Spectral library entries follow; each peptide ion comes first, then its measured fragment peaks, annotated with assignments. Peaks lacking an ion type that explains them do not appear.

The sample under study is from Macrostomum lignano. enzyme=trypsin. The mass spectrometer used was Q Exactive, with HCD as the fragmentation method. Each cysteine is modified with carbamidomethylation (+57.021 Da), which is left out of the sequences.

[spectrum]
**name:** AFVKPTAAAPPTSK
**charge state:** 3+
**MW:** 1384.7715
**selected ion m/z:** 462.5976
n	mass	Abundance	Annotation
1	115.087	91	internal AA-28
2	120.081	999	Imm-F
3	129.102	943	y1-18
4	130.086	195	y1-17
5	141.102	86	internal AP-28
6	143.082	65	internal AA
7	147.113	317	y1
8	169.097	80	internal AP
9	171.113	73	internal PT-28
10	181.097	63	internal PT-18
11	191.118	621	a2
12	199.108	104	internal PT
13	219.113	274	b2
14	228.171	68	internal VK
15	234.145	172	y2
16	252.135	81	internal PTA-18
17	265.153	345	y5^2
18	270.145	96	internal PTA
19	296.161	67	internal PPT
20	335.192	82	y3
21	341.182	152	internal PTAA
22	398.240	77	internal KPTA
23	412.219	83	internal PTAAA
24	414.235	92	y4-18
25	432.246	401	y4
26	511.288	135	y5-18
27	529.298	933	y5
28	600.336	135	y6
29	715.414	165	b7
30	786.451	109	b8
31	940.511	86	y10
Probability: 99%